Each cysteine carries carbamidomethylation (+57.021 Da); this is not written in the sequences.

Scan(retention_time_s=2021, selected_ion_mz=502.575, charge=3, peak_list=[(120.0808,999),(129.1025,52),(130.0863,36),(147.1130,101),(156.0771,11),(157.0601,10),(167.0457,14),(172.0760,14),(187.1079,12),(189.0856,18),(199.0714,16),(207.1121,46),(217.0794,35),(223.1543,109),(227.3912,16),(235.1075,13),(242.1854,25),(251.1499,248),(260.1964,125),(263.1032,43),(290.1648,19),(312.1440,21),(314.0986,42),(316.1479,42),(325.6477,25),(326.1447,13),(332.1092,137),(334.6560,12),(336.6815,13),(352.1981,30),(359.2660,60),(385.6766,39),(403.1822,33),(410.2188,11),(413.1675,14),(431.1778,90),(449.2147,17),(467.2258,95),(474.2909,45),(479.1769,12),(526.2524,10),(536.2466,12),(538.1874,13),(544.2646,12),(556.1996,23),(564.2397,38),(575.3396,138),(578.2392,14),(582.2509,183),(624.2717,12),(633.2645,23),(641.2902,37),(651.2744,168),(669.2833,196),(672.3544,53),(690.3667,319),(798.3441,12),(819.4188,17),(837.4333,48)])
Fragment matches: 147.1130: y1, 260.1964: y2, 359.2660: y3, 474.2909: y4, 575.3396: y5, 690.3667: y6, 837.4333: y7, 251.1499: b2, 352.1981: b3, 467.2258: b4, 582.2509: b5, 669.2833: b6, 129.1025: y1-H2O, 130.0863: y1-NH3, 242.1854: y2-H2O, 672.3544: y6-H2O, 336.6815: y6-H2O(2+), 819.4188: y7-H2O, 410.2188: y7-H2O(2+), 449.2147: b4-H2O, 564.2397: b5-H2O, 651.2744: b6-H2O, 798.3441: b7-H2O, 223.1543: a2, 641.2902: a6, 207.1121: internal SF-CO, 235.1075: internal SF, 263.1032: internal FD, 314.0986: internal TDD-H2O, 316.1479: internal TDV, 332.1092: internal TDD, 431.1778: internal DTDV, 479.1769: internal FDTD, 120.0808: immonium F
Shortlist:
  HLTDDSFDTDVLK (prob. 99%)
PTMs: none
Molecular formula: C65H100N16O25
Calculated mass: 1504.7046 Da
Backbone bonds with an ion: 11 of 12

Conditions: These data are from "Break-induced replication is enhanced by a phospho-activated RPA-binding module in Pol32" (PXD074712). Species in the dataset: Escherichia coli and Saccharomyces cerevisiae. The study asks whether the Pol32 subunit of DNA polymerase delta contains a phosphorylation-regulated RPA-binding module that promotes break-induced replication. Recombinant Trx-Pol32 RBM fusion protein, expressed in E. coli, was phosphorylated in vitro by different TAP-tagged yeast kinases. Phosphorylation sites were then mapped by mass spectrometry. Conditions of this sample: material: recombinant Trx-Pol32 RBM (aa 248-264) fusion protein expressed in E. coli; treatment: in vitro kinase reaction with TAP-tagged Rim11. Enzymatic digestion was performed using trypsin. The peptide ions were fragmented by HCD; the mass spectrometer was Orbitrap Exploris 480.